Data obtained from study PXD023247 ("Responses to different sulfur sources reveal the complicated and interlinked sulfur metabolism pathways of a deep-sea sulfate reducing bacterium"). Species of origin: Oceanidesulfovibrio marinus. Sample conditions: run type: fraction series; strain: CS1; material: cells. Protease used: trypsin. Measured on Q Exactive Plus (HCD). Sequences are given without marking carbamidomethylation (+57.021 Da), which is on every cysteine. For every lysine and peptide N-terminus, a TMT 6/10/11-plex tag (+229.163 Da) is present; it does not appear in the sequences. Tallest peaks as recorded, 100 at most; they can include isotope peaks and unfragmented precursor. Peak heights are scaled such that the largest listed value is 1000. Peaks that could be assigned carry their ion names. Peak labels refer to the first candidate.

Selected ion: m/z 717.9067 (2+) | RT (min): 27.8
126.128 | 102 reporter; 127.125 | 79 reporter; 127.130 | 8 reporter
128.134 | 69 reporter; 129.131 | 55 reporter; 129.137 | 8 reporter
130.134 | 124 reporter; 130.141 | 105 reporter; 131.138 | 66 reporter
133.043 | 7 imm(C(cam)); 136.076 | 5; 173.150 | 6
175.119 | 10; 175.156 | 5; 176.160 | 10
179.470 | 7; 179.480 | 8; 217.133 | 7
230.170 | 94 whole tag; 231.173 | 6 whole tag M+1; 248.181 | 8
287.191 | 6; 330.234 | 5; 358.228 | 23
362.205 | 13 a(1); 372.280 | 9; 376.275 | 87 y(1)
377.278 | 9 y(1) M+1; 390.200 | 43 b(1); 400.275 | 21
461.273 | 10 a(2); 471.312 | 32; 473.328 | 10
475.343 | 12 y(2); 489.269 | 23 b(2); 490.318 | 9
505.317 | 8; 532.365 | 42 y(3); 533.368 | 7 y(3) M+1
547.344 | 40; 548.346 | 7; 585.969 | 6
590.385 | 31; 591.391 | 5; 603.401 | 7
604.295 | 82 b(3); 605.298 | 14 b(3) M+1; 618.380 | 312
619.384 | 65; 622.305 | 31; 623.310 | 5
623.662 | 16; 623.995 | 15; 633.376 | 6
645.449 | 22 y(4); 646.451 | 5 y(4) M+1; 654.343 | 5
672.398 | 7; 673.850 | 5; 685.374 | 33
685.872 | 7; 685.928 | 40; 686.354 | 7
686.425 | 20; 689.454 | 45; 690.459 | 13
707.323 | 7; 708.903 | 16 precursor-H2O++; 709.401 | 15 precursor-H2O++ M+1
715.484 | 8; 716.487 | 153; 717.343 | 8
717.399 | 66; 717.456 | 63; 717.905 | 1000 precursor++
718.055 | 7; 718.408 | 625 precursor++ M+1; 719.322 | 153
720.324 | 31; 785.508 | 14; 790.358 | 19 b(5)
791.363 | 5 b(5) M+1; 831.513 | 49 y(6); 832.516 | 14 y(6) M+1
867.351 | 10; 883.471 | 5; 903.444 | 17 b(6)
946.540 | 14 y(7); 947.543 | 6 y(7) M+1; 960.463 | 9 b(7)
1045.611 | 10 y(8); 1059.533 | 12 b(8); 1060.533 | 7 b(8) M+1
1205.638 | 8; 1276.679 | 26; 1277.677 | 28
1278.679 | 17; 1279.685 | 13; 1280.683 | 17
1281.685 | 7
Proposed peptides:
  CVDN[+0.9840]AIGVK (90%)
Theoretical neutral mass: 1433.7954 Da
Backbone bonds with an ion: 7 of 8
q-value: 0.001
Protein: Periplasmic [NiFe] hydrogenase large subunit (DQK91_07035, A0A6P1ZIP9)
Protein positions: 82-90
Protein's organism: Oceanidesulfovibrio marinus
Residues the ladder does not order: N4-A5